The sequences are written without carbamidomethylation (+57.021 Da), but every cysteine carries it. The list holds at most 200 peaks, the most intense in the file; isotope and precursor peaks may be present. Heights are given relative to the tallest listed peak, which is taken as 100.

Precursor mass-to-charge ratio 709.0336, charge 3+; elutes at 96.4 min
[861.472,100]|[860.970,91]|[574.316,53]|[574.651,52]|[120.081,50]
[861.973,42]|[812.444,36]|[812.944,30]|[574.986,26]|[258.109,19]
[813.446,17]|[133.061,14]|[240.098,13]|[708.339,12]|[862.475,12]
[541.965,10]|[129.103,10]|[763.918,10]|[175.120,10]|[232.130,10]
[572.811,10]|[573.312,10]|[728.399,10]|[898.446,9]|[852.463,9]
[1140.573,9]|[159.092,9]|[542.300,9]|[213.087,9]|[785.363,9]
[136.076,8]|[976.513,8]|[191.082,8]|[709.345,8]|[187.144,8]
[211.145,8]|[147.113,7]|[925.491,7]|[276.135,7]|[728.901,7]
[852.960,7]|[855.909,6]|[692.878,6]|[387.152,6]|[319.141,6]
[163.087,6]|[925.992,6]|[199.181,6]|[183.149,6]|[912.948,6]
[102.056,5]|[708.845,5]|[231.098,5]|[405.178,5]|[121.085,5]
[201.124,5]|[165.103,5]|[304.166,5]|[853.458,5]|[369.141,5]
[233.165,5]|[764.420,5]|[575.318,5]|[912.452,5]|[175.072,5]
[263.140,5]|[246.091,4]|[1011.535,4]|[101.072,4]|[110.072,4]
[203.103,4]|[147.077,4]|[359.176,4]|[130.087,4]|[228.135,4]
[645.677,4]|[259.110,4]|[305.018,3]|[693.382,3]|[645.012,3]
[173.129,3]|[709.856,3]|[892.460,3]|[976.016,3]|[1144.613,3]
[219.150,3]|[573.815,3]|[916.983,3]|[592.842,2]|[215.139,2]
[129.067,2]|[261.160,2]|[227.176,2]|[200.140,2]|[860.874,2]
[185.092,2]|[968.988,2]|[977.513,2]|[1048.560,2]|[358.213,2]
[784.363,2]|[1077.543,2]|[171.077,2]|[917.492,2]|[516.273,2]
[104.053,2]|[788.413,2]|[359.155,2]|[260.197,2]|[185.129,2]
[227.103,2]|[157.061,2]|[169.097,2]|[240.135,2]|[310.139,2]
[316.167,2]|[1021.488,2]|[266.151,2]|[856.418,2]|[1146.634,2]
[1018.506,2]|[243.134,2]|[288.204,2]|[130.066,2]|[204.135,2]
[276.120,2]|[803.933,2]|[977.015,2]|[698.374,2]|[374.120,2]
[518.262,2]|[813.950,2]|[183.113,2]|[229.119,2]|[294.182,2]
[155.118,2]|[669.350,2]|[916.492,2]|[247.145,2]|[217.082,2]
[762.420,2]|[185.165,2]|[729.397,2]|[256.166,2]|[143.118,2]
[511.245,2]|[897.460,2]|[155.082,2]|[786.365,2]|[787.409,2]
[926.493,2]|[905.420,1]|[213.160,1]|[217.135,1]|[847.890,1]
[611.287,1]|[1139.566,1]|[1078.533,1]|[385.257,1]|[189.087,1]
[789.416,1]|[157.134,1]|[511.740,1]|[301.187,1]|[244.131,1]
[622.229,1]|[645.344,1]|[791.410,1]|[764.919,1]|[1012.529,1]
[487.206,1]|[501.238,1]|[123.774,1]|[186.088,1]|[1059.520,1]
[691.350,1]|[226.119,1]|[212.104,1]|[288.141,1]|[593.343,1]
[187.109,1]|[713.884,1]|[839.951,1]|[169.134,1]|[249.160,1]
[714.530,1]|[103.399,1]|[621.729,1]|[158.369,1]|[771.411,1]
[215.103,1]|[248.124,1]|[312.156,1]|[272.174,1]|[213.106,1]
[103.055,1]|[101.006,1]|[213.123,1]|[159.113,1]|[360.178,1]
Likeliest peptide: SSTEPPAAAEWACLLRPLR
Confidence: 99%
Molecular formula: C93H149N27O28S | Theoretical neutral mass: 2124.0786 Da | Error: +0.2 ppm | Matched intensity: 42% | Measured neutral mass: 2124.079 Da | Order taken from the database: A9-E10, W11-R16
Labelled peaks: imm. E (102.06) | a2 (147.08) | b2-H2O (157.06) | imm. W (159.09) | b2 (175.07) | y1 (175.12) | PAA internal (240.14) | a3 (248.12) | b3-H2O (258.11) | b3-H2O isotope (259.11) | PPA internal (266.15) | b3 (276.12) | y2 (288.20) | y3 (385.26) | b4-H2O (387.15) | y9 2+ (592.84) | y9 2+ isotope (593.34) | y11 2+ (692.88) | y11 2+ isotope (693.38) | y12 2+ (728.40) | y12 2+ isotope (728.90) | y12 2+ 2nd isotope (729.40) | y13 2+ (763.92) | y13 2+ isotope (764.42) | y13 2+ 2nd isotope (764.92) | y14-NH3 2+ (803.93) | y14 2+ (812.44) | y14 2+ isotope (812.94) | y14 2+ 2nd isotope (813.45) | y14 2+ 3rd isotope (813.95) | y15-NH3 2+ (852.46) | y15-NH3 2+ isotope (852.96) | y15-NH3 2+ 2nd isotope (853.46) | y15 2+ (860.97) | y15 2+ isotope (861.47) | y15 2+ 2nd isotope (861.97) | y15 2+ 3rd isotope (862.48) | y16-H2O 2+ (916.49) | y16-NH3 2+ (916.98) | y16-NH3 2+ isotope (917.49) | y16 2+ (925.49) | y16 2+ isotope (925.99) | y16 2+ 2nd isotope (926.49) | y17 2+ (976.02)

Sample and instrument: organism=Homo sapiens. Conditions of this sample: material: bladder tissue; method: LC-MS/MS, Q Exactive HF. The peptide ions were fragmented by HCD.